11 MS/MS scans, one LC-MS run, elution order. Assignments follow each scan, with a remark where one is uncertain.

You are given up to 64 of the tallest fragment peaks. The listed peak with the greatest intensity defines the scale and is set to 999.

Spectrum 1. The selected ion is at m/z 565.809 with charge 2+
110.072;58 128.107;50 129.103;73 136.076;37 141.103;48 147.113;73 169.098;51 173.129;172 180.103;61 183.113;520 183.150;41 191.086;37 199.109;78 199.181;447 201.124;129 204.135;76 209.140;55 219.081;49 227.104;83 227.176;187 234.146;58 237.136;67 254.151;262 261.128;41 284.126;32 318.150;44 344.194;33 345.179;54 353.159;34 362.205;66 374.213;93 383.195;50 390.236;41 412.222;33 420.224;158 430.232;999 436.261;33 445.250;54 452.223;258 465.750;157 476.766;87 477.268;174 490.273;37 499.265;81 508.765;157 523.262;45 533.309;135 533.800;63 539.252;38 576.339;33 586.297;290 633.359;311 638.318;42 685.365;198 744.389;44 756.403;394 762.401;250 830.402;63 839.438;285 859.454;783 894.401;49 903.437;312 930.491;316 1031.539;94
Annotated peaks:
* 147.113 = y1 +K
* 204.135 = y2 +G
* 390.236 = y4 +SV
* 477.268 = y5 +S
* 576.339 = y6 +V
* 633.359 = y7 +G
* 762.401 = y8 +E
* 859.454 = y9 +P
* 430.232 = y9^2+
* 930.491 = y10 +A
* 465.750 = y10^2+
* 1031.539 = y11 +T
* 201.124 = b2 +VT
* 129.103 = y1-H2O
* 744.389 = y8-H2O
* 183.113 = b2-H2O
* 254.151 = b3-H2O
* 173.129 = a2
* 141.103 = AP-CO internal
* 169.098 = AP internal
* 199.109 = PE-CO internal
* 227.104 = PE internal
* 284.126 = PEG internal
* 383.195 = PEGV internal
Candidate sequences: {"VTAPEGVSSVGK": "99%"}
Bonds covered: 10 of 11
Residues the ladder does not order: S9-V10

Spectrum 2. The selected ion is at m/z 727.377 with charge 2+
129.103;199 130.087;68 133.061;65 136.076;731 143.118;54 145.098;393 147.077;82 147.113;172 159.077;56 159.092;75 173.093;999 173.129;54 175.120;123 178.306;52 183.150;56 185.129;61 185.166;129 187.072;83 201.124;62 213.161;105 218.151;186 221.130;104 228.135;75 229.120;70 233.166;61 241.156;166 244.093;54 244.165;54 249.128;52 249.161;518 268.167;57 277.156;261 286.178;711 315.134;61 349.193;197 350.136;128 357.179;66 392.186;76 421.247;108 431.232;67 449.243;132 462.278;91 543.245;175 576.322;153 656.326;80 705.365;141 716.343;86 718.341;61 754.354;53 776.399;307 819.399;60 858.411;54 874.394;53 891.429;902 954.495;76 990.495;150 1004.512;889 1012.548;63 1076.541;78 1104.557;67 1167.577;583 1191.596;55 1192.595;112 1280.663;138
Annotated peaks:
* 147.113 = y1 +K
* 218.151 = y2 +A
* 349.193 = y3 +M
* 462.278 = y4 +L
* 576.322 = y5 +N
* 705.365 = y6 +E
* 776.399 = y7 +A
* 891.429 = y8 +D
* 1004.512 = y9 +L
* 1167.577 = y10 +Y
* 1280.663 = y11 +L
* 173.093 = b2 +TA
* 286.178 = b3 +L
* 449.243 = b4 +Y
* 1104.557 = b10
* 129.103 = y1-H2O
* 130.087 = y1-NH3
* 201.124 = y2-NH3
* 874.394 = y8-NH3
* 268.167 = b3-H2O
* 431.232 = b4-H2O
* 145.098 = a2
* 421.247 = a4
* 159.077 = DA-CO internal
* 185.129 = AL internal
* 187.072 = DA internal
* 228.135 = NL internal
* 229.120 = LD internal
* 244.093 = EN internal
* 249.161 = LY-CO internal
* 277.156 = LY internal
* 315.134 = AEN internal
* 357.179 = ENL internal
* 392.186 = YLD internal
* 136.076 = imm Y
Candidate sequences: {"TALYLDAENLMAK with an M+1 precursor": "99%"}
Bonds covered: 11 of 12
Residues the ladder does not order: T1-A2

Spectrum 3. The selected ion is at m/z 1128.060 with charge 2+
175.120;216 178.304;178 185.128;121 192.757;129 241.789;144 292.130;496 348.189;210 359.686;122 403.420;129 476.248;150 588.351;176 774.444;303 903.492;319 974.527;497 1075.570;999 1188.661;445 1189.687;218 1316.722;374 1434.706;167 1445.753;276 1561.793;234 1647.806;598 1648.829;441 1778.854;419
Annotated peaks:
* 175.120 = y1 +R
* 588.351 = y5
* 774.444 = y7 +SV
* 903.492 = y8 +E
* 974.527 = y9 +A
* 1075.570 = y10 +T
* 1188.661 = y11 +L
* 1316.722 = y12 +Q
* 1445.753 = y13 +E
* 1647.806 = y15 +SD
* 1778.854 = y16 +M
* 185.128 = b2 +AL
* 348.189 = b3 +Y
* 476.248 = b4 +Q
* 292.130 = YQ internal
Candidate sequences: {"ALYQMSDEQLTAESVTQLAR with an M+1 precursor": "99%"}
Bonds covered: 13 of 19
Residues the ladder does not order: A1-L2, S6-D7, S14-V15, T16-A19

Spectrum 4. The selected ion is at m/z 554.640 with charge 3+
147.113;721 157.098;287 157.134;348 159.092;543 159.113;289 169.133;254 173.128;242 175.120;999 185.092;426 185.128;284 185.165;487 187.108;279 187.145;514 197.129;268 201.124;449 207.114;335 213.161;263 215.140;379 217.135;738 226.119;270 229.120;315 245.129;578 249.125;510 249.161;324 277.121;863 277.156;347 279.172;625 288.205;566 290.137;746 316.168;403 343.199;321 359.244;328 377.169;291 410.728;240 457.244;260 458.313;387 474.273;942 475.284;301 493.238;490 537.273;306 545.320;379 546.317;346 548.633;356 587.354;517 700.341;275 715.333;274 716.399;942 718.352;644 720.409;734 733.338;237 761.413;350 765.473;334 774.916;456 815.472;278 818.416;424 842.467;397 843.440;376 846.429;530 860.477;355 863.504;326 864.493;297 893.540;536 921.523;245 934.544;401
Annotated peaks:
* 175.120 = y1 +R
* 359.244 = y3 +IA
* 458.313 = y4 +V
* 587.354 = y5 +E
* 716.399 = y6 +E
* 815.472 = y7 +V
* 733.338 = b7
* 846.429 = b8 +L
* 715.333 = b7-H2O
* 548.633 = parent-NH3^3+
Candidate sequences: {"SSEKETALVEEVIAR with an M+1 precursor": "99%"}
Bonds covered: 7 of 14
Residues the ladder does not order: S1-A7, I13-A14

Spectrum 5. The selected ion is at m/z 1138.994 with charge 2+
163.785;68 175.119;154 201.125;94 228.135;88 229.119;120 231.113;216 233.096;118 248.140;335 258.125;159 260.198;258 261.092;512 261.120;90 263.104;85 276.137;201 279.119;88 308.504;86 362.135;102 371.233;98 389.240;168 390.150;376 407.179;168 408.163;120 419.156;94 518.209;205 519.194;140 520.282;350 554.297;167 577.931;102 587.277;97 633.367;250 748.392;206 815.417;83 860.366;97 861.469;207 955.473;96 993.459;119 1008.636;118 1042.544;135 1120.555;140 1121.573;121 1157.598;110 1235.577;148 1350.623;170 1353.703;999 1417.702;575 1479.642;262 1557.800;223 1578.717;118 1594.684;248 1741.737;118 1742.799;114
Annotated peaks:
* 260.198 = y2 +LK
* 389.240 = y3 +E
* 520.282 = y4 +M
* 633.367 = y5 +I
* 748.392 = y6 +D
* 861.469 = y7 +I
* 1120.555 = y10 +SGD
* 1235.577 = y11 +N(+0.98)
* 1350.623 = y12 +D
* 1479.642 = y13 +E
* 1594.684 = y14 +D
* 1741.737 = y15 +F
* 276.137 = b2 +QF
* 407.179 = b3 +M
* 371.233 = y3-H2O
* 258.125 = b2-H2O
* 390.150 = b3-NH3
* 518.209 = b4-H2O
* 519.194 = b4-NH3
* 248.140 = a2
* 201.125 = DI-CO internal
* 229.119 = DI internal
* 233.096 = ME-CO internal
* 261.092 = ME internal
* 263.104 = FD internal
* 279.119 = FM internal
Candidate sequences: {"QFMEFDEDN(+0.98)SGDIDIMELK": "99%"}
Bonds covered: 14 of 18
Residues the ladder does not order: Q1-F2, S10-D12, L18-K19

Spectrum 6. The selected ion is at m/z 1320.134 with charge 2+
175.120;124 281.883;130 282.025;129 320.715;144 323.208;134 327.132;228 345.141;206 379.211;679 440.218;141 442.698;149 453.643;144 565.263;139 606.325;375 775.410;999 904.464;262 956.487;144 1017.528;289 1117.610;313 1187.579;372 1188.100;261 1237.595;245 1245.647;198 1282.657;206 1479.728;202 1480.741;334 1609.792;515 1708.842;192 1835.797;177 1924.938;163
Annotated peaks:
* 175.120 = y1 +R
* 379.211 = y3 +GF
* 565.263 = y5 +AD
* 775.410 = y7 +PI
* 904.464 = y8 +E
* 1017.528 = y9 +L
* 1245.647 = y11 +EV
* 1479.728 = y13 +SF
* 345.141 = b4
* 327.132 = b4-H2O
* 440.218 = b5-H2O
* 1480.741 = y13 iso1
Candidate sequences: {"GDATIEQTDVESFEVLEPIADGFR with an M+1 precursor": "85%", "GDATIEQ(+0.98)TDVESFEVLEPIADGFR": "5%"}
Either deamidation, or the instrument picked a heavier isotope.
Bonds covered: 9 of 23
Residues the ladder does not order: G1-T4, I5-E11, S12-F13, E14-V15, P18-I19, A20-D21, G22-F23

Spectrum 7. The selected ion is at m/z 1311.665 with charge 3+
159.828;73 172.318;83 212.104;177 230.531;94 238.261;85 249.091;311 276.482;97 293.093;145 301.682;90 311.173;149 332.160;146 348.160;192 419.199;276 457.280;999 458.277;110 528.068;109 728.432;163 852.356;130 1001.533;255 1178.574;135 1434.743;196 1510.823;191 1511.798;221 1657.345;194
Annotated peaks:
* 457.280 = y4
* 728.432 = y7 +ASI
* 1001.533 = y10 +GTD
* 1510.823 = y15
* 1434.743 = y28^2+
* 249.091 = b2 +TM(+15.99)
* 348.160 = b3 +V
* 419.199 = b4 +A
* 212.104 = NP internal
* 311.173 = PNV internal
* 332.160 = PYA internal
Candidate sequences: {"TM(+15.99)VASNPYAIGYISLGTVDESVHPLAIDGTDASIPNVK with an M+1 precursor": "45%", "TM(+15.99)VASN(+0.98)PYAIGYISLGTVDESVHPLAIDGTDASIPNVK": "10%", "none of these": "45%"}
Either deamidation, or the instrument picked a heavier isotope.

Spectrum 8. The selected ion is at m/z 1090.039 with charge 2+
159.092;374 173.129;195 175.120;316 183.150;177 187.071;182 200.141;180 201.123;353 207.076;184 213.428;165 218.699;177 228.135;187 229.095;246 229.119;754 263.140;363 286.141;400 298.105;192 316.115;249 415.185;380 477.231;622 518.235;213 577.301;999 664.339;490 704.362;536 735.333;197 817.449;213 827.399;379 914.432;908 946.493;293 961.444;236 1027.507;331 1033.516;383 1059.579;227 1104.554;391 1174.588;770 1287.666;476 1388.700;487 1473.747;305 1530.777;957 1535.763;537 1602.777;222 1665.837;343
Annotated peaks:
* 477.231 = y5
* 704.362 = y7 +NI
* 817.449 = y8 +L
* 946.493 = y9 +E
* 1033.516 = y10 +S
* 1104.554 = y11 +A
* 1388.700 = y15
* 1535.763 = y16 +F
* 229.119 = b2 +VE
* 286.141 = b3 +G
* 415.185 = b4 +E
* 961.444 = b10
* 201.123 = a2
* 228.135 = GGL internal
* 298.105 = EGE-H2O internal
* 316.115 = EGE internal
Candidate sequences: {"VEGEVEFGGGLASELNIGDGTK with an M+1 precursor": "99%"}
Bonds covered: 12 of 21
Residues the ladder does not order: V1-E2, V5-E6, N16-I17, G18-K22

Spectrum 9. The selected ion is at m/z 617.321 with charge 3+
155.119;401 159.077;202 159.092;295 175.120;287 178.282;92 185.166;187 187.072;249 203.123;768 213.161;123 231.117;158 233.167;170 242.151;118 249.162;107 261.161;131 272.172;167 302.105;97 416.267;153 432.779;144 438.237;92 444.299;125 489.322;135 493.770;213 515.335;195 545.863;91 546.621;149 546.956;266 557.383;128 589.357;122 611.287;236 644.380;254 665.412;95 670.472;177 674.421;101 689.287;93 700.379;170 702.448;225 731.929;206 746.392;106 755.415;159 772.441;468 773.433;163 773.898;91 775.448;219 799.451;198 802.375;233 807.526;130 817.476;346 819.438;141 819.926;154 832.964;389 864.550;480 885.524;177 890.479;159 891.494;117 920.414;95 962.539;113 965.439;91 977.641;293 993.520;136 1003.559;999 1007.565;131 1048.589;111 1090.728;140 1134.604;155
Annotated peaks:
* 175.120 = y1 +R
* 416.267 = y3 +LQ
* 515.335 = y4 +V
* 644.380 = y5 +Q(+0.98)
* 772.441 = y6 +Q
* 885.524 = y7 +L
* 1048.589 = y8 +Y
* 689.287 = b6
* 802.375 = b7 +L
* 965.439 = b8 +Y
* 755.415 = y6-NH3
Candidate sequences: {"SM(+15.99)DEPLLYLQQ(+0.98)VLQR": "98%"}
Bonds covered: 8 of 14
Residues the ladder does not order: S1-L6, L13-Q14

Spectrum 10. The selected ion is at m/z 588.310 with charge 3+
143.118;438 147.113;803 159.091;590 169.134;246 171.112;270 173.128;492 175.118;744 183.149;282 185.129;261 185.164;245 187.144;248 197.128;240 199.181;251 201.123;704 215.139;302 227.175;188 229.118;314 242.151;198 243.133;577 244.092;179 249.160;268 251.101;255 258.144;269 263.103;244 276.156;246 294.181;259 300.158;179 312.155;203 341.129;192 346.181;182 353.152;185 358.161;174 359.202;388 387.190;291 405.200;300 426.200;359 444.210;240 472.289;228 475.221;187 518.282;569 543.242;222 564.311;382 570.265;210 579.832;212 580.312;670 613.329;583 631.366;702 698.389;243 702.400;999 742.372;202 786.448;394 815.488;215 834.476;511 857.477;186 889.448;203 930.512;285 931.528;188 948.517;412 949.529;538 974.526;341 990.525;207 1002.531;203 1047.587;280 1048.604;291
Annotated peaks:
* 147.113 = y1 +K
* 276.156 = y2 +E
* 405.200 = y3 +E
* 518.282 = y4 +L
* 631.366 = y5 +L
* 702.400 = y6 +A
* 815.488 = y7 +L
* 930.512 = y8 +D
* 244.092 = b3 +AGD
* 444.210 = b5 +TV
* 258.144 = y2-H2O
* 387.190 = y3-H2O
* 426.200 = b5-H2O
Candidate sequences: {"AGDTVIEFDLALLEEK": "99%"}
Bonds covered: 10 of 15
Residues the ladder does not order: A1-D3, T4-V5, I6-F8

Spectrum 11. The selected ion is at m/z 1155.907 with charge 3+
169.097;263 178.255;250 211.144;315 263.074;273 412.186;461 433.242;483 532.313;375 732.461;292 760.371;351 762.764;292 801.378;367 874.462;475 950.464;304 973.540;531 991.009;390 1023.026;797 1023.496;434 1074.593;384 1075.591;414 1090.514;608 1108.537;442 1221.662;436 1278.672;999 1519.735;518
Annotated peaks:
* 433.242 = y4
* 532.313 = y5 +V
* 874.462 = y8 +ENV
* 973.540 = y9 +V
* 1074.593 = y10 +T
* 1221.662 = y11 +F
* 1278.672 = y12 +G
* 950.464 = b9
* 1108.537 = b11 +SA
* 1519.735 = b15
* 1090.514 = b11-H2O
* 169.097 = AP internal
* 412.186 = PADQ internal
* 1075.591 = y10 iso1
Candidate sequences: {"IIGMTTFGESAPADQLFEMFGFTVENVVNTAK with an M+1 precursor": "90%"}
Bonds covered: 10 of 31
Residues the ladder does not order: I1-E9, S10-A11, P12-Q15, L16-F20, E25-V27, N29-K32

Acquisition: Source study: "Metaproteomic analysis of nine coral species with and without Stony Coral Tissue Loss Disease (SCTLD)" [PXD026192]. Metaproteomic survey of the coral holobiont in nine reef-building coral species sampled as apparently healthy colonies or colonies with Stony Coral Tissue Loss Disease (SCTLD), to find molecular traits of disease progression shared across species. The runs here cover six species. Coral skeleton with tissue was lysed in 5% SDS by brushing and tip sonication, then reduced (DTT), alkylated (CAA) and trypsin-digested on micro S-traps; label-free bottom-up LC-MS/MS on an Orbitrap Fusion Lumos. Sample conditions: organism: Diploria labyrinthiformis; material: coral nubbin (tissue with skeleton). Enzymatic digestion was performed using trypsin. The measurements were made on Orbitrap Fusion Lumos.